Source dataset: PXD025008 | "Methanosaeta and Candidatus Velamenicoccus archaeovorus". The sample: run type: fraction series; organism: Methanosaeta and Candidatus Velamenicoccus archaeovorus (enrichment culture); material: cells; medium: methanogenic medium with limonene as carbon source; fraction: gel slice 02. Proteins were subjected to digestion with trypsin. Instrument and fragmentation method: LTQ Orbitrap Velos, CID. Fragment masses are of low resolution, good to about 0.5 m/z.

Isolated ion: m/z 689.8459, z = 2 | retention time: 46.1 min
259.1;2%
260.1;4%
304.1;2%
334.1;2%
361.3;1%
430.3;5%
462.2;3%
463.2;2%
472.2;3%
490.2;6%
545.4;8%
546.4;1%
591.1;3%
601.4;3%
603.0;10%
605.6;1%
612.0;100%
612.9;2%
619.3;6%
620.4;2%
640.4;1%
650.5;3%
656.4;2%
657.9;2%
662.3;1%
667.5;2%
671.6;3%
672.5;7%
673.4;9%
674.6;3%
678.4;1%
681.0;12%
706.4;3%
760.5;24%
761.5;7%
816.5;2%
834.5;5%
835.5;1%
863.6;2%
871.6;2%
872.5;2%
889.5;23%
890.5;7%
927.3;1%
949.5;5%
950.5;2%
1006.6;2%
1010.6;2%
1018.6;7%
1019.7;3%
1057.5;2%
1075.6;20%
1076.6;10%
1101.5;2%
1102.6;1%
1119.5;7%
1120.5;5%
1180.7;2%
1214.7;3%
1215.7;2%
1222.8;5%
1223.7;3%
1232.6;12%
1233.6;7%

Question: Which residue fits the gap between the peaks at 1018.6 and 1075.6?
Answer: The difference is 57.0, which corresponds to glycine (G), residue mass 57.0.

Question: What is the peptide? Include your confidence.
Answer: GVFGEESQDGLIK
How sure: almost certain, 99%

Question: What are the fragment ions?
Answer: y2 (260.1), y4 (430.3), y5 (545.4), y6 (673.4), y7 (760.5), y8 (889.5), y9 (1018.6), y10 (1075.6), y11 (1222.8), y11^2+ (612.0), b3 (304.1), b4 (361.3), b5 (490.2), b6 (619.3), b7 (706.4), b8 (834.5), b9 (949.5), b11 (1119.5), b12 (1232.6), y8-H2O (871.6), y10-H2O (1057.5), y11-H2O^2+ (603.0), b5-H2O (472.2), b6-H2O (601.4), b11-H2O (1101.5), b12-H2O (1214.7), a5 (462.2), p-H2O^2+ (681.0), y5 iso1 (546.4), b6 iso1 (620.4), y6 iso1 (674.6), y7 iso1 (761.5), b8 iso1 (835.5), y8 iso1 (890.5), b9 iso1 (950.5), y9 iso1 (1019.7), y10 iso1 (1076.6), b11 iso1 (1120.5), b12-H2O iso1 (1215.7), y11 iso1 (1223.7), b12 iso1 (1233.6)

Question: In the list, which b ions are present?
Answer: b3, b4, b5, b6, b7, b8, b9, b11 and b12.

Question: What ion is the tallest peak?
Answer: m/z 612.0 is labelled y11^2+, which refers to the last 11 residues (FGEESQDGLIK), charge 2+.

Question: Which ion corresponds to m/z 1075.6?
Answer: The peak at m/z 1075.6 is y10: the last 10 residues (GEESQDGLIK), charge 1+.